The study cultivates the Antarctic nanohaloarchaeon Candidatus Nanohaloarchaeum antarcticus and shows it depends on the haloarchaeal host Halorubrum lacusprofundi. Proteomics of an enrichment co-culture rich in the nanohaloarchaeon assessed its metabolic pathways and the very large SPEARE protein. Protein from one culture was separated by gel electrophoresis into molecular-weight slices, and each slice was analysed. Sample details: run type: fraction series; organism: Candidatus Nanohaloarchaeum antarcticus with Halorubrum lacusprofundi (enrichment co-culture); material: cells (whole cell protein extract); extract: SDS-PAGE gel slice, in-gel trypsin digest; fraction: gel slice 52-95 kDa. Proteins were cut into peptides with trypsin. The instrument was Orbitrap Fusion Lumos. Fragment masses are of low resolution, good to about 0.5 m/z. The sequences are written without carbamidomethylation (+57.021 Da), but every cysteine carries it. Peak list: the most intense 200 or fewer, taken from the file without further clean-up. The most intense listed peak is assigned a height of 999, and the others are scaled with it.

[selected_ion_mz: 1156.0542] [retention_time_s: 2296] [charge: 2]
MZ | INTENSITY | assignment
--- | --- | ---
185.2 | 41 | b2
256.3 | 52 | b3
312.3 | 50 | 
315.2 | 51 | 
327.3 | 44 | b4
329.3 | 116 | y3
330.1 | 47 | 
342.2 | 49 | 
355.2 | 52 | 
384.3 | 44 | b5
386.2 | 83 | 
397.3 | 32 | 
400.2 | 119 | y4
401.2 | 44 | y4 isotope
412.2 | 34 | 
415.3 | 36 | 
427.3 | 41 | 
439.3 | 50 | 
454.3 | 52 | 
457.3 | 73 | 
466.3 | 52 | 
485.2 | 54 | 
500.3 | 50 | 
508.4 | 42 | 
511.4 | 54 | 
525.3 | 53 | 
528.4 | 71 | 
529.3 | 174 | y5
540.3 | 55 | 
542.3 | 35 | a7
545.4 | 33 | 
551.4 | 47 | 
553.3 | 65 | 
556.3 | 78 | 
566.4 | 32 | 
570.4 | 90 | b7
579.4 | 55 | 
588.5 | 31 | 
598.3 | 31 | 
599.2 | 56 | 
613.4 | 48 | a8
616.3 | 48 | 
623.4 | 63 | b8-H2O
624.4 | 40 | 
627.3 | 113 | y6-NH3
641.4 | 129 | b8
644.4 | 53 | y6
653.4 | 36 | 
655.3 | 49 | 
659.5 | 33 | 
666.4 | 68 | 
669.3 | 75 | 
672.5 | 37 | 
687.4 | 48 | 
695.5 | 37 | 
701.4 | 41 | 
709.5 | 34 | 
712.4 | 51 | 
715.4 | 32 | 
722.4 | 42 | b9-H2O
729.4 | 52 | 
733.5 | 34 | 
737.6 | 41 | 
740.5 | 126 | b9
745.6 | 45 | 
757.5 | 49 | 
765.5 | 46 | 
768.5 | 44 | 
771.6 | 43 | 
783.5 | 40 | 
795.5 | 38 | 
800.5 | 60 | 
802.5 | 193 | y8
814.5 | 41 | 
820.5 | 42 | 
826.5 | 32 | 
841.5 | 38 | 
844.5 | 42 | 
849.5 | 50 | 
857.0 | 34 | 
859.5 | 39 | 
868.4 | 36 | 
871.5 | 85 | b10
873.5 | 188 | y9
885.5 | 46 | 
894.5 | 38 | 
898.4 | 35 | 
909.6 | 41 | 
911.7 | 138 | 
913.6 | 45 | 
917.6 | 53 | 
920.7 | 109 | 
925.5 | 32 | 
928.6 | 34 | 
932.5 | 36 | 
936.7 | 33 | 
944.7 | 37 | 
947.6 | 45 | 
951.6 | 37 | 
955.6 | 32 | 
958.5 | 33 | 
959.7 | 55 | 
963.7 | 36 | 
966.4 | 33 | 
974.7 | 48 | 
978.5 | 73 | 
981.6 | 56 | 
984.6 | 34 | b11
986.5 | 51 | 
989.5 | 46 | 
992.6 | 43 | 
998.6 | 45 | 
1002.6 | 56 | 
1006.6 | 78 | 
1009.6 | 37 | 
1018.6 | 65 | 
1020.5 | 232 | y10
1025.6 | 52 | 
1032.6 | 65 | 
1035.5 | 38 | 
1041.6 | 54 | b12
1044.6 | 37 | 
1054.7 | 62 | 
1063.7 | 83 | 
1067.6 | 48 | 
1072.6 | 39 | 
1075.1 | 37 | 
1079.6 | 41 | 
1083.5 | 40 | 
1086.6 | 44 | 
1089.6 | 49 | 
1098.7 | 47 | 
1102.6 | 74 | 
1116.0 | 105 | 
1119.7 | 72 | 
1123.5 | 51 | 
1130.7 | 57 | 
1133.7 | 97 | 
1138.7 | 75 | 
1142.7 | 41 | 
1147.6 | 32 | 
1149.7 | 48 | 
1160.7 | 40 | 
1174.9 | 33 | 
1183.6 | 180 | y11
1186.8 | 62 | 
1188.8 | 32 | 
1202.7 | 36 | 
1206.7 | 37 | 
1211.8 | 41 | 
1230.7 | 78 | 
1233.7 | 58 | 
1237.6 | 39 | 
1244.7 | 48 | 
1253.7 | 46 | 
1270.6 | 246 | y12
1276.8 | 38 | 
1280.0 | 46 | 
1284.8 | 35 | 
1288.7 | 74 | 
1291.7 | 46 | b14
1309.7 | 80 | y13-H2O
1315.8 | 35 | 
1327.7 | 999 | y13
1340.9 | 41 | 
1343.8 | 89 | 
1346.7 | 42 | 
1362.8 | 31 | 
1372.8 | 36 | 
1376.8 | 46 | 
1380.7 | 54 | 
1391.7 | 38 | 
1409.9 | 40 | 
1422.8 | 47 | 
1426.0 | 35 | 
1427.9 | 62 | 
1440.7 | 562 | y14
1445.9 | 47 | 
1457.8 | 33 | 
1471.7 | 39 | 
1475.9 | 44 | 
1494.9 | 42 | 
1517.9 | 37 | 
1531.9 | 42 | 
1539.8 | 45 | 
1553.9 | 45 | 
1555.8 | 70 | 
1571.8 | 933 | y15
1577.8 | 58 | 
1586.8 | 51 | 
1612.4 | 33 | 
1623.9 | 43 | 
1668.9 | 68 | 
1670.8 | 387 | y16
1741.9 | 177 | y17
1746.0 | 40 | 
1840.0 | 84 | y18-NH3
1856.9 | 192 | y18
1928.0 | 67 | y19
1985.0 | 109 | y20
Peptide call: AIAAGADAVMLGSYFAGTDEAPGR (almost certain)
PTMs: none | Molecular formula: C100H155N27O34S | Calculated monoisotopic mass: 2310.0950 Da | Mass error: -0.5 ppm | Intensity explained: 44% | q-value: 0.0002 | Observed mass: 2310.094 Da | Order not fixed by the main ion series: A1-I2, G17-T18, P22-R24